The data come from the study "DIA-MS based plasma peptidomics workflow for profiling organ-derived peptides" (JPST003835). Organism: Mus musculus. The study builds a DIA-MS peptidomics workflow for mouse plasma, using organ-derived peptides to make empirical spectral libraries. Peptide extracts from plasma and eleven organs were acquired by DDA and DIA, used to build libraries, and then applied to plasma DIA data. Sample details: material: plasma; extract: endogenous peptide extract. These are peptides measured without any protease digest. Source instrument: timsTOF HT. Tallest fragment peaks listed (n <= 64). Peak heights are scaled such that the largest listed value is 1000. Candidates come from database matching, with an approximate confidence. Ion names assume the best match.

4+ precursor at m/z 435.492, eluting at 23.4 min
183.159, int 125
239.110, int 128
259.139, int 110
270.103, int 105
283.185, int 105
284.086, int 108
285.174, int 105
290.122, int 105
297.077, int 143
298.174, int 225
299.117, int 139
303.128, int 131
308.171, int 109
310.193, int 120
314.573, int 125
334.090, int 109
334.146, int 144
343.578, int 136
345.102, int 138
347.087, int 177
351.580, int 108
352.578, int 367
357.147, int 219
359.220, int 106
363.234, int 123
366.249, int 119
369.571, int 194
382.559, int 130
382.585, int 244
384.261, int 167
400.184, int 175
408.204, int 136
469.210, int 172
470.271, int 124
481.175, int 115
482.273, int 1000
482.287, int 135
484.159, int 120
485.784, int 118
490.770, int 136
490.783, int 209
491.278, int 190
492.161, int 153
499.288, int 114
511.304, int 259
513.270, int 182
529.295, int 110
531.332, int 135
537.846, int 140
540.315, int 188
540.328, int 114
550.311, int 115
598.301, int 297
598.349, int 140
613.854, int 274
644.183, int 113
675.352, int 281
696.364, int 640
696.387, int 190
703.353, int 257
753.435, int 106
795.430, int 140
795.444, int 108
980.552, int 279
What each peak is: 482.27: y(4) | 696.36: y(6) | 795.43: y(7) | 980.55: y(9) | 490.78: y(9)(2+) | 540.32: y(10)(2+) | 613.85: y(11)(2+) | 303.13: b(3) | 400.18: b(4) | 513.27: b(5) | 753.44: y(14)-H2O(2+) | 384.26: int. VGKV
Assignment: SQSPLFVGKVVDPTHK (prob. 0.99)
Explained intensity: 31%
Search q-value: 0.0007
Protein match: Alpha-1-antitrypsin 1-5 (Serpina1e, Q00898)
Species: Mus musculus